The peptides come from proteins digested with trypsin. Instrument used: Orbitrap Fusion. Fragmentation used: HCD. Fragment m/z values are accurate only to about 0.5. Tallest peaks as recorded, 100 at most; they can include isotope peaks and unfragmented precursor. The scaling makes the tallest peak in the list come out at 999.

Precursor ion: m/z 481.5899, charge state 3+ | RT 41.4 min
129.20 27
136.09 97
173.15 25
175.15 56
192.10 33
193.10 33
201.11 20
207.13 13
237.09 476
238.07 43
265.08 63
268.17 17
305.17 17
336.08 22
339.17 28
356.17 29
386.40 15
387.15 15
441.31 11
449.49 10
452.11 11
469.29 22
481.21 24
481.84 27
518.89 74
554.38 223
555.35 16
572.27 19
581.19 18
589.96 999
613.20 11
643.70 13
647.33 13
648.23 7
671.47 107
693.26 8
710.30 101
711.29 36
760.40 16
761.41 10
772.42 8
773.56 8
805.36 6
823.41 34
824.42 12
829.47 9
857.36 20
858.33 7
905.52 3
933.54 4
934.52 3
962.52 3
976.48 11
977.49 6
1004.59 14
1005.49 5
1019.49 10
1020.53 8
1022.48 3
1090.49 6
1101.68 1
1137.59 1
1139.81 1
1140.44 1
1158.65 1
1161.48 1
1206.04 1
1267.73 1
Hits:
1. TYAAGRIPGSFFR, probability 99%
Elemental formula: C67H99N19O17
Calculated monoisotopic mass: 1441.7466 Da
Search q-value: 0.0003
Measured neutral mass: 1441.748 Da
Residues the ladder does not order: G5-R6, P8-S10
Marked peaks: y11++ 589.96 | a2 237.09 | y10++ 554.38 | y12++ 671.47 | y6 710.30 | immonium Y 136.09 | y9++ 518.89 | b2 265.08 | y1 175.15 | y6 13C 711.29 | y7 823.41 | y6++ 356.17 | b3 336.08 | y3 469.29 | y7 13C 824.42